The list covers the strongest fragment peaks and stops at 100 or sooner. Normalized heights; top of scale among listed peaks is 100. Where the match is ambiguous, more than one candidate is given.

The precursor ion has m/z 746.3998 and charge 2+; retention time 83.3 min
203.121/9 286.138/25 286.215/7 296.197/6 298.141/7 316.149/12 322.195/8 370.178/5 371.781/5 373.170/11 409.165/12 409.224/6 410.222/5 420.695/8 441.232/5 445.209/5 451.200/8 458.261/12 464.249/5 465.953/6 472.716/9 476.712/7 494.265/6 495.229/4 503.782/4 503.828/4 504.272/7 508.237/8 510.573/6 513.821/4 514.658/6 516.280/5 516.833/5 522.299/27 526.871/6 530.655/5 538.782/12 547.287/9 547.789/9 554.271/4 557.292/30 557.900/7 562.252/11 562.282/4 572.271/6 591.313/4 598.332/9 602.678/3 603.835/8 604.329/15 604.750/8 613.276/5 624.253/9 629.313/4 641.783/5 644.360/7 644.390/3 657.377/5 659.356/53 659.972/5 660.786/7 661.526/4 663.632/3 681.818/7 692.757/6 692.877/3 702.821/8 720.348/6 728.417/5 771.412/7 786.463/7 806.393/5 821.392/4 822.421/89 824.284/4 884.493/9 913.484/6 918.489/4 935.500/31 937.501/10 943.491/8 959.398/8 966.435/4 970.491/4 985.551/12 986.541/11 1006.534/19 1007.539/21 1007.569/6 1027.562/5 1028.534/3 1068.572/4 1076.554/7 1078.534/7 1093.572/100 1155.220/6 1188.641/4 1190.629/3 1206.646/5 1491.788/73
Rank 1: GIDISALYHLSFR (confidence 99%)
Molecular formula: C69H106N18O19
Monoisotopic mass: 1490.7882 Da
Mass error: -2.1 ppm
Intensity explained: 53%
Cleavages seen: 8 of 12
Source protein: 1-aminocyclopropane-1-carboxylate synthase homolog (inactive) like (ACCSL, A0AAA9T1J8)
Interpreted peaks:
mz,ion
286.138,b3
316.149,DIS internal
409.224,y3
503.782,y8++
522.299,y4
538.782,y9-NH3++
547.287,y9++
547.789,y9++ isotope
557.292,b6
603.835,y10++
659.356,y5
822.421,y6
918.489,y7-NH3
935.500,y7
970.491,b9
1006.534,y8
1007.539,y8 isotope
1076.554,y9-NH3
1093.572,y9
1188.641,y10-H2O
1206.646,y10
1491.788,precursor

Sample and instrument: The material is from Bos taurus. Enzyme: trypsin. Instrument = timsTOF.